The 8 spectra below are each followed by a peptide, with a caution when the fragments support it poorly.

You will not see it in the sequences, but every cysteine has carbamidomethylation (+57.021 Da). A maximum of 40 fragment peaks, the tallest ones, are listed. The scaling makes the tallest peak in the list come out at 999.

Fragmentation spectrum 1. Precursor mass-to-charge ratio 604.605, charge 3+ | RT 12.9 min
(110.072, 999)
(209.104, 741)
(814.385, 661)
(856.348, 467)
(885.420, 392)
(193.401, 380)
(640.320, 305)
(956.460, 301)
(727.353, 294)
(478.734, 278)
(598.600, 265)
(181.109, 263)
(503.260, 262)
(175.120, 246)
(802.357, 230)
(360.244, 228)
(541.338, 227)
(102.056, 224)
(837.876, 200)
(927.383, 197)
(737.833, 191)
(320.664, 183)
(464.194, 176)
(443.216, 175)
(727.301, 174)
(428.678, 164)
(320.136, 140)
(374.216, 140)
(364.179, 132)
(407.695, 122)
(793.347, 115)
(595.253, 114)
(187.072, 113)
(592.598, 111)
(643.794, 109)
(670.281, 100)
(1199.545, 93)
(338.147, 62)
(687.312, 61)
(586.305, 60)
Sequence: HAETSSGGQ[Deamidated]AASSHEQAR
Confidence: high, 99%
Annotated peaks: {"y1": 175.120, "y3": 374.216, "y4": 503.260, "y5": 640.320, "y5++": 320.664, "y6": 727.353, "y6++": 364.179, "y7": 814.385, "y7++": 407.695, "y8": 885.420, "y8++": 443.216, "y9": 956.460, "y9++": 478.734, "y12": 1199.545, "y13++": 643.794, "y14++": 687.312, "y15++": 737.833, "y16++": 802.357, "y17++": 837.876, "b2": 209.104, "b3": 338.147, "b7": 670.281, "b8": 727.301, "b9": 856.348, "b9++": 428.678, "b10": 927.383, "b10++": 464.194, "y16-H2O++": 793.347, "b3-H2O": 320.136, "b6-H2O": 595.253, "a2": 181.109, "precursor-H2O+++": 598.600, "int GQ[Deamidated]": 187.072, "E immonium": 102.056, "H immonium": 110.072}

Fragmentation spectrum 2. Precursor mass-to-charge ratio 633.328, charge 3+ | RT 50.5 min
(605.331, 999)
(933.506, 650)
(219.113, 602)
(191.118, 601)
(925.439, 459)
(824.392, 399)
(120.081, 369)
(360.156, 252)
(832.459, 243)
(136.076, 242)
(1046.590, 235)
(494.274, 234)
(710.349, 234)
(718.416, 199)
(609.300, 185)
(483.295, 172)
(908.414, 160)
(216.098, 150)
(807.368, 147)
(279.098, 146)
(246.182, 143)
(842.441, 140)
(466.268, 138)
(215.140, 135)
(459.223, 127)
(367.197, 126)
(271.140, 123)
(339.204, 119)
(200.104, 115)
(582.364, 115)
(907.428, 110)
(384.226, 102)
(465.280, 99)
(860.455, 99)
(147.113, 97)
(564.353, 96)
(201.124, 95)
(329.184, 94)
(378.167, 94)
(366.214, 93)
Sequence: QAAIVVYDITNTDTFAR
Confidence: high, 99%
Annotated peaks: {"y4": 494.274, "y5": 609.300, "y6": 710.349, "y7": 824.392, "y8": 925.439, "b2": 200.104, "b3": 271.140, "b4": 384.226, "b5": 483.295, "b6": 582.364, "b8": 860.455, "y7-NH3": 807.368, "y8-H2O": 907.428, "y8-NH3": 908.414, "b4-H2O": 366.214, "b4-NH3": 367.197, "b5-H2O": 465.280, "b5-NH3": 466.268, "b6-H2O": 564.353, "b8-H2O": 842.441, "a8": 832.459, "int FA-CO": 191.118, "int IT": 215.140, "int TN": 216.098, "int FA": 219.113, "int YD": 279.098, "int ITN": 329.184, "int VYD": 378.167, "F immonium": 120.081, "Y immonium": 136.076}

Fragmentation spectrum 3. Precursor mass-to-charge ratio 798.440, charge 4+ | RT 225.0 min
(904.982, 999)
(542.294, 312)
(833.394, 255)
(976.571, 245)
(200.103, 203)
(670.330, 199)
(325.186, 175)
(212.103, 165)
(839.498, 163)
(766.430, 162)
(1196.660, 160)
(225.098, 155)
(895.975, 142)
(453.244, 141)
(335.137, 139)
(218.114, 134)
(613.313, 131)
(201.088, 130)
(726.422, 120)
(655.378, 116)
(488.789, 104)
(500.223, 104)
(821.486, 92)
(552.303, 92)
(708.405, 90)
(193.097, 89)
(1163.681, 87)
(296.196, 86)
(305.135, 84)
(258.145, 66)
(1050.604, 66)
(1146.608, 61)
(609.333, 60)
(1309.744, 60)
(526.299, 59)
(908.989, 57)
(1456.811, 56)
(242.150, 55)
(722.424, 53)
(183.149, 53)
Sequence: EERRVKEVVKKHSQFIGYPITLYLEK isolated at M+1
Confidence: medium, 80%
Other contenders: EERRVKEVVKKHSQ[Deamidated]FIGYPITLYLEK [very low, 10%]
Annotated peaks (best match): {"y4": 552.303, "y6": 766.430, "y8": 976.571, "y8++": 488.789, "y10": 1196.660, "y11": 1309.744, "y11++": 655.378, "y12": 1456.811, "y15++": 904.982, "y2-H2O": 258.145, "y15-H2O++": 895.975, "int HSQF": 500.223}

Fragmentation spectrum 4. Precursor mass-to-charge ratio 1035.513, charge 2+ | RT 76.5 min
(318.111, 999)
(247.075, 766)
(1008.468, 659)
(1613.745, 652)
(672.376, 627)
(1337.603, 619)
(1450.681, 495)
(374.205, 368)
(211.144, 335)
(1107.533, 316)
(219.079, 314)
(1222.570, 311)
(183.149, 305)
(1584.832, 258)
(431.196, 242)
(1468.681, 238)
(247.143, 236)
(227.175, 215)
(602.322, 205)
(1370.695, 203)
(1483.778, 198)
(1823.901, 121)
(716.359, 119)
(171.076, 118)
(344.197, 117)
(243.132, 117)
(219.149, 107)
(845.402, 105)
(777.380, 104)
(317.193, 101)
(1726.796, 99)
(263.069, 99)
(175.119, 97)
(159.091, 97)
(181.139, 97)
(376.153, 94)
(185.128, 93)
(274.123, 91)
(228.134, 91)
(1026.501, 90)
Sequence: VFPIYLDDVYENAVDAAR
Confidence: high, 99%
Annotated peaks: {"y1": 175.119, "y3": 317.193, "y6": 602.322, "y7": 716.359, "y8": 845.402, "y9": 1008.468, "y10": 1107.533, "y11": 1222.570, "y12": 1337.603, "y13": 1450.681, "y14": 1613.745, "y15": 1726.796, "y16": 1823.901, "b2": 247.143, "b3": 344.197, "b12": 1468.681, "a2": 219.149, "precursor-H2O++": 1026.501, "int PI-CO": 183.149, "int PI": 211.144, "int PIY": 374.205}

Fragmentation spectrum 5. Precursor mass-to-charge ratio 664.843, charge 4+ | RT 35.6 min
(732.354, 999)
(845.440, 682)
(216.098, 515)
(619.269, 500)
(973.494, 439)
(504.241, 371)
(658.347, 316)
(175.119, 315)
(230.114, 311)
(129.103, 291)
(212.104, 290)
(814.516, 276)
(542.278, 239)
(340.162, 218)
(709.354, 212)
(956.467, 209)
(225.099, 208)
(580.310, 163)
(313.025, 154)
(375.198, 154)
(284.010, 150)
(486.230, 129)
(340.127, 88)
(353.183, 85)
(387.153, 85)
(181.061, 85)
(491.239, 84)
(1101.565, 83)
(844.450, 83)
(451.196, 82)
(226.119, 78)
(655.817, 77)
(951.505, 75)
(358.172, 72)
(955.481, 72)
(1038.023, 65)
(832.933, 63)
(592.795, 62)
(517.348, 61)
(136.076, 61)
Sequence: [Carbamyl]-VALGEACTIVLRGATQQILDEAER
Confidence: fairly high, 90%
Annotated peaks: {"y1": 175.119, "y3": 375.198, "y4": 504.241, "y5": 619.269, "y6": 732.354, "y7": 845.440, "y8": 973.494, "y9": 1101.565, "y3-NH3": 358.172, "y4-H2O": 486.230, "y8-H2O": 955.481, "y8-NH3": 956.467, "y9-H2O++": 542.278, "y10-H2O++": 592.795, "int TQ-H2O": 212.104, "int TQ": 230.114}

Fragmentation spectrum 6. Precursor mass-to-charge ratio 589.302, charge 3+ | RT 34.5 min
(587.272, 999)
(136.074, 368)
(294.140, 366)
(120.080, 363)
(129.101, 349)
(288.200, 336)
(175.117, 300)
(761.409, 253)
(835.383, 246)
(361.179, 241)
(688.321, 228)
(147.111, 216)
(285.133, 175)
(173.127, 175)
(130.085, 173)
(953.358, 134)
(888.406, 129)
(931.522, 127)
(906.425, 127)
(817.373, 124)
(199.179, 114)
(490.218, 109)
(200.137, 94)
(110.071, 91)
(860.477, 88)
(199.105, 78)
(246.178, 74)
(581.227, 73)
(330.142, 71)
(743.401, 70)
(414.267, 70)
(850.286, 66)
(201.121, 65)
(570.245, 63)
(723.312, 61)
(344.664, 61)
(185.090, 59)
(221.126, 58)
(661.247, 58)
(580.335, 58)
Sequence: [Carbamyl]-RITPSYVAFTPEGER
Confidence: high, 99%
Annotated peaks: {"y1": 175.117, "y3": 361.179, "y4": 490.218, "y5": 587.272, "y5++": 294.140, "y6": 688.321, "y6++": 344.664, "y7": 835.383, "y8": 906.425, "y5-NH3": 570.245, "y5-H2O++": 285.133, "y7-H2O": 817.373, "y8-H2O": 888.406, "int PS": 185.090, "int TP": 199.105, "F immonium": 120.080, "Y immonium": 136.074}

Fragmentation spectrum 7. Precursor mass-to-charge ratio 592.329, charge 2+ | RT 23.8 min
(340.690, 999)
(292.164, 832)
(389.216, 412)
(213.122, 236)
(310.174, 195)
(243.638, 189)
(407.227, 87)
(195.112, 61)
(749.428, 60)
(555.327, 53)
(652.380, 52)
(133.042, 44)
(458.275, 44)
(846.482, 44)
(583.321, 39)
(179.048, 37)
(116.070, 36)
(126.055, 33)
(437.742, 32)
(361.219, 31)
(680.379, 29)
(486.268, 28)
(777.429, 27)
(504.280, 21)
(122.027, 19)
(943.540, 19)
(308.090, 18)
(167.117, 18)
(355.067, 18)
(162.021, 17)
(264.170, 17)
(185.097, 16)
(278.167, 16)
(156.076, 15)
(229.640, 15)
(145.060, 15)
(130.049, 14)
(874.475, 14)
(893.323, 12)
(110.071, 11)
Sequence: PPPPPPPPPPPP
Confidence: high, 99%
Annotated peaks: {"y1": 116.070, "y2": 213.122, "y3": 310.174, "y4": 407.227, "y5": 504.280, "b2": 195.112, "b3": 292.164, "b4": 389.216, "b5": 486.268, "b6": 583.321, "b7": 680.379, "b8": 777.429, "b9": 874.475, "a2": 167.117, "a3": 264.170, "a4": 361.219, "a5": 458.275, "a6": 555.327, "a7": 652.380, "a8": 749.428, "a9": 846.482}

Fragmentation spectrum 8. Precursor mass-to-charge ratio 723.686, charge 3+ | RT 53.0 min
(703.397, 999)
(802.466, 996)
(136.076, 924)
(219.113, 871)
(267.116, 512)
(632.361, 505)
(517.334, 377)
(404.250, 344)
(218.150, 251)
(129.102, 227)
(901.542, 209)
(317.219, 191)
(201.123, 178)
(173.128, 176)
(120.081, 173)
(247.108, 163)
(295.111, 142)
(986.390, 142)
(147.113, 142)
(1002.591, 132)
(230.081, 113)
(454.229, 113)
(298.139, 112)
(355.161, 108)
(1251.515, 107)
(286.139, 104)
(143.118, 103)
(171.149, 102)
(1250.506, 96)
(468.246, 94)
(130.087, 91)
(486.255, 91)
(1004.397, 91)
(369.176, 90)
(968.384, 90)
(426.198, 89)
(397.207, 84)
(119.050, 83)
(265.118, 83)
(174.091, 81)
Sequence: YMGTSTFSEYTVVADISVAK
Confidence: high, 99%
Annotated peaks: {"y1": 147.113, "y2": 218.150, "y3": 317.219, "y4": 404.250, "y5": 517.334, "y6": 632.361, "y7": 703.397, "y8": 802.466, "y9": 901.542, "y10": 1002.591, "b2": 295.111, "b9": 1004.397, "y1-H2O": 129.102, "y1-NH3": 130.087, "y2-NH3": 201.123, "b9-H2O": 986.390, "b11-H2O": 1250.506, "a2": 267.116, "int YT-H2O": 247.108, "int YT": 265.118, "int VAD": 286.139, "F immonium": 120.081, "Y immonium": 136.076, "b11-H2O isotope": 1251.515}

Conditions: The sample was sourced from Homo sapiens. Fragmentation: HCD.